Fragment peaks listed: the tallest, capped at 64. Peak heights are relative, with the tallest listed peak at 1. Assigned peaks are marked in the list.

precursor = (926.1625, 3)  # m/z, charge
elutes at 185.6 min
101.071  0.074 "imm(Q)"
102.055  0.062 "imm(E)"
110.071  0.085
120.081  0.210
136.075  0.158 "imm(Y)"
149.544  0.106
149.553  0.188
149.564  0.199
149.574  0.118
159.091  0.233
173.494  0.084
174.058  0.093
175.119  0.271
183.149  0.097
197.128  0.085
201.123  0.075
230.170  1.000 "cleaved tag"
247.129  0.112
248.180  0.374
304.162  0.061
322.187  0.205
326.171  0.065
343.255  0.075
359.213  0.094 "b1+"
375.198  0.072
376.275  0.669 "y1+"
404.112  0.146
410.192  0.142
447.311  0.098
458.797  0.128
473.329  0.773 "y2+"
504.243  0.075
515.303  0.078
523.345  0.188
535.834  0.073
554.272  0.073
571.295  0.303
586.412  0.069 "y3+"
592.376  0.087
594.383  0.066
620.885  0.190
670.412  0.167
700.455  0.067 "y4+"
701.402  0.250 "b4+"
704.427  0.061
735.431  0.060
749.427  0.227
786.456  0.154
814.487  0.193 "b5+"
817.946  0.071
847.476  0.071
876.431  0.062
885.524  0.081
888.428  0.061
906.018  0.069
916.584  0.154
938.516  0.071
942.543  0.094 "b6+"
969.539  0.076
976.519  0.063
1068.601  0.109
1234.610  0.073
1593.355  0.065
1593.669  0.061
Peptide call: (+229.16)-EITQIQDNNDITYADLNLPK(+229.16)
Chance of being right: 90%
Modified residues: a TMT 6/10/11-plex tag on the N-terminus and a TMT 6/10/11-plex tag on K20
Calculated monoisotopic mass: 2775.4696 Da
Observed mass: 2775.466 Da
Order taken from the database: I2-Q4, D7-L16

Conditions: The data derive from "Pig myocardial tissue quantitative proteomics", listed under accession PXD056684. The specimen is from Sus scrofa domesticus. Sample details: strain: Large White; material: myocardial tissue. Proteins were subjected to digestion with trypsin. Mass spectrometer: Orbitrap Fusion. Fragmentation method: HCD.